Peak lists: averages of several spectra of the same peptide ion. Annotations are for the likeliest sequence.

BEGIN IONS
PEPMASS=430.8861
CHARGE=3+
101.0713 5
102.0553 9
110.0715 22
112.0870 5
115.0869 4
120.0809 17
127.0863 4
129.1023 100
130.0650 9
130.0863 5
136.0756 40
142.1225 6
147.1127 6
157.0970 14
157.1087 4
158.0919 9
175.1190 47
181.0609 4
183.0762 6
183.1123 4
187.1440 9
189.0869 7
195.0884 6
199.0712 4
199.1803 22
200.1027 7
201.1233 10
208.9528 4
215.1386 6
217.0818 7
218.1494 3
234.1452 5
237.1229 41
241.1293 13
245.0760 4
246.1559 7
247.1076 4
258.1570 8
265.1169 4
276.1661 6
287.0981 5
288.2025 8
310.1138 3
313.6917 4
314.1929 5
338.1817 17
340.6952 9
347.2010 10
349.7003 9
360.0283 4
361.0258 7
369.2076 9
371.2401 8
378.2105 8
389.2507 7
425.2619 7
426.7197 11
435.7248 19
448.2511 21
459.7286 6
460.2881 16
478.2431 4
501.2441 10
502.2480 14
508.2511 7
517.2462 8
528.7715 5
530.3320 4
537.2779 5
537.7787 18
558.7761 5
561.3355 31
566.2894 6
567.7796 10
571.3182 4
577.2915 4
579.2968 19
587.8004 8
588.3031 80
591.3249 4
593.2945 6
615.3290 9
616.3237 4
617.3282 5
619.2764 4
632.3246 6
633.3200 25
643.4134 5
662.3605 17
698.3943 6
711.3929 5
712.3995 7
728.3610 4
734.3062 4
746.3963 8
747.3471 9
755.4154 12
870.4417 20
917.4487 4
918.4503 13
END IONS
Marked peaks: y1+ at 175.1190, y2+ at 276.1661, y3+ at 389.2507, y4+ at 460.2881, y5+ at 561.3355, y6+ at 698.3943, y6++ at 349.7003, y7+ at 755.4154, y7++ at 378.2105, y8+ at 870.4417, y8++ at 435.7248, y10++ at 567.7796, b2+ at 157.0970, y1-H2O+ at 157.1087, y1-NH3+ at 158.0919, y2-H2O+ at 258.1570, y3-H2O+ at 371.2401, y6-H2O++ at 340.6952, y7-H2O++ at 369.2076, y8-H2O++ at 426.7197, a2+ at 129.1023, internal VT-H2O at 183.1123, internal LT-CO at 187.1440, internal GH at 195.0884, internal VT at 201.1233, internal LT at 215.1386, internal TY-CO at 237.1229, internal TY-H2O at 247.1076, internal TY at 265.1169, internal DGH at 310.1138, imm. H at 110.0715, imm. R-NH3 at 112.0870, imm. Y at 136.0756
Rank 1: GVTYDGHTALTR (confidence 99%)
Chemical formula: C55H87N17O19
Matched intensity: 47%
Bonds covered: 9 of 11
Stretches of unproven order: G1-V2, T3-Y4

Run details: The sample originates from Escherichia coli. Which fragmentation method? HCD.